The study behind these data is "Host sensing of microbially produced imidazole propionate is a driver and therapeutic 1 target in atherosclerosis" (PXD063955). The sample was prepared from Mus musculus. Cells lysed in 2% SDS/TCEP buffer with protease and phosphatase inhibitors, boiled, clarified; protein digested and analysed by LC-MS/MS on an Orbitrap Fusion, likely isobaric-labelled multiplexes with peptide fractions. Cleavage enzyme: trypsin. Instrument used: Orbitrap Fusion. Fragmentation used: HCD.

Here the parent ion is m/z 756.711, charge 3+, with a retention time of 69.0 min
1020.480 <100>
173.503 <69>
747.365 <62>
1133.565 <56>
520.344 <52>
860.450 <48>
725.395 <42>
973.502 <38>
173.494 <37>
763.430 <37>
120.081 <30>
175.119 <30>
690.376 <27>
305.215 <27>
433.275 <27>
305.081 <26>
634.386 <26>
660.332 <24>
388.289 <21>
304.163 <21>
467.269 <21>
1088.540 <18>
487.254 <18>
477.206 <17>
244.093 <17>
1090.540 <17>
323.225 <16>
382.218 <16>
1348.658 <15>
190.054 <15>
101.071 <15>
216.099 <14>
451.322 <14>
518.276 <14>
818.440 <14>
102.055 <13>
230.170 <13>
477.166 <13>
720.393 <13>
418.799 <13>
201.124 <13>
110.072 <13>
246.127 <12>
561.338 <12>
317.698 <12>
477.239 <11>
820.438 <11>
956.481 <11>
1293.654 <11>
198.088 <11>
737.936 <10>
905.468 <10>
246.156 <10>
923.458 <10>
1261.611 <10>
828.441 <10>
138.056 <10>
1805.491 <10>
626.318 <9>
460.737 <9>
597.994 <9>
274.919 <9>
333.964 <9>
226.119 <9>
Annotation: 101.071 [imm. Q]; 102.055 [imm. E]; 120.081 [imm. F]; 175.119 [y1]; 246.156 [y2]; 305.215 [intact tag]; 433.275 [b1]; 487.254 [y9^2]; 561.338 [b2]; 690.376 [b3]; 818.440 [b4]; 905.468 [b5]; 956.481 [y9-NH3]; 973.502 [y9]; 1088.540 [y10]
Call: [+304.2071]-QQEQSFQDQNTLAAEAR
Match confidence: very strong
PTMs: a TMTpro tag on the N-terminus
Share of listed intensity explained: 22%
Bond coverage: 9 of 16
Observed mass: 2267.111 Da
Order not fixed by the main ion series: F6-Q7, Q9-E15